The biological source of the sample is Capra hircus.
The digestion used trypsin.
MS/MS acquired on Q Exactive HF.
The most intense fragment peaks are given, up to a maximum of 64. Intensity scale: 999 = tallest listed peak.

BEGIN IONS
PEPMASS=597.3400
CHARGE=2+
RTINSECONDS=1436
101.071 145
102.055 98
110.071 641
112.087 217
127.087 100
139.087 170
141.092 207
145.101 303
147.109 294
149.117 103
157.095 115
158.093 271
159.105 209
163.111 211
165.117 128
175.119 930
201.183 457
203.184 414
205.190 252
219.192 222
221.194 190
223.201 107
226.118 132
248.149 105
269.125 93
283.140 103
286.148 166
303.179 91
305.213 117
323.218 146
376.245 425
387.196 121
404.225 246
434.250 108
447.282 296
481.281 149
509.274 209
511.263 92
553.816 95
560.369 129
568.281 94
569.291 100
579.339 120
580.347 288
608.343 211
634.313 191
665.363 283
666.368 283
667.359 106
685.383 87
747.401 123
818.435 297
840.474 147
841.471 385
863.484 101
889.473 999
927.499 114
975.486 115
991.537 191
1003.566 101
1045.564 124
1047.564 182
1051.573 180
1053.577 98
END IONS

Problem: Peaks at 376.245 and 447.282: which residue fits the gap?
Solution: Observed difference: 71.037. Matching residue: alanine (A). Residue mass: 71.037.

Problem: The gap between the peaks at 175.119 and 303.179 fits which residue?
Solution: A residue mass of 128.059, that of glutamine (Q), matches the observed gap of 128.060.

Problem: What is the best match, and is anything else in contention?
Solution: {"(itraq8)-AAITETQR": 0.99}

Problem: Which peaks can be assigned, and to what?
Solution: 101.071 is Q immonium, 102.055 is E immonium, 112.087 is R-NH3 immonium, 158.093 is y1-NH3, 175.119 is y1, 286.148 is y2-NH3, 303.179 is y2, 305.213 is intact tag, 376.245 is b1, 387.196 is y3-NH3, 404.225 is y3, 447.282 is b2, 560.369 is b3, 634.313 is y5, 747.401 is y6, 818.435 is y7

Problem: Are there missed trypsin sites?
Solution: Count: 0.

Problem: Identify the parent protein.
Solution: EH domain binding protein 1 (EHBP1, A0A452EIJ2), residues 1043 to 1050; number of other genes with the same peptide: 4.